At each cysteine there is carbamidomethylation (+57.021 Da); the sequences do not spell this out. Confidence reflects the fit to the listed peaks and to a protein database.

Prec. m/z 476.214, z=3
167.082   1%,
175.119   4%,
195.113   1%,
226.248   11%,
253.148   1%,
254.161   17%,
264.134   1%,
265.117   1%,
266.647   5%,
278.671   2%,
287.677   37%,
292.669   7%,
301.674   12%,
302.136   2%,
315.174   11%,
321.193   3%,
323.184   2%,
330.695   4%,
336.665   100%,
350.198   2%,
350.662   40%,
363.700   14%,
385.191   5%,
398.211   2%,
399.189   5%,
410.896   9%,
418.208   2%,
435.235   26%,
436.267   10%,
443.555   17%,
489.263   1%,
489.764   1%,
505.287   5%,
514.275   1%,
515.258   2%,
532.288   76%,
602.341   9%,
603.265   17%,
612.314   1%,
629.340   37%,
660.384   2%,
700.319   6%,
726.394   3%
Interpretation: RPS(+79.97)LS(+79.97)PPPPYR
Match confidence: 0.99
Mods: phosphorylation on S3 and phosphorylation on S5; Calculated monoisotopic mass: 1425.6207 Da; Share of listed intensity explained: 58%; Bond coverage: 6 of 10; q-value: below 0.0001
Fragment annotation: 175.119: y1, 195.113: PP internal, 254.161: b2, 266.647: y4(2+), 302.136: b5-H3PO4(2+), 315.174: y5(2+), 323.184: b3-H3PO4, 350.662: b6-H3PO4(2+), 363.700: y6(2+), 398.211: y7-H3PO4(2+), 399.189: b7-H3PO4(2+), 418.208: y3-NH3, 435.235: y3, 436.267: b4-H3PO4, 443.555: p-H3PO4(3+), 514.275: y4-H2O, 515.258: y4-NH3, 532.288: y4, 603.265: b5-H3PO4, 612.314: y5-NH3, 629.340: y5, 700.319: b6-H3PO4, 726.394: y6

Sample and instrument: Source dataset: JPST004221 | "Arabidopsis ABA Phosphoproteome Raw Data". The sample originates from Arabidopsis thaliana. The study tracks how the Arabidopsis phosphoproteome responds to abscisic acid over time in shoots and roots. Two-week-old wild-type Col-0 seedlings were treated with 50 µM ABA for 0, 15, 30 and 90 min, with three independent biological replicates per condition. The sample: strain: Col-0; genotype: wild type; material: root; treatment: abscisic acid (ABA); dose: 50 µM; time: 0 min; extract: phosphopeptide enrichment (HAMMOC). The peptides result from digestion with trypsin. The spectra come from Q Exactive, and fragmentation was by HCD.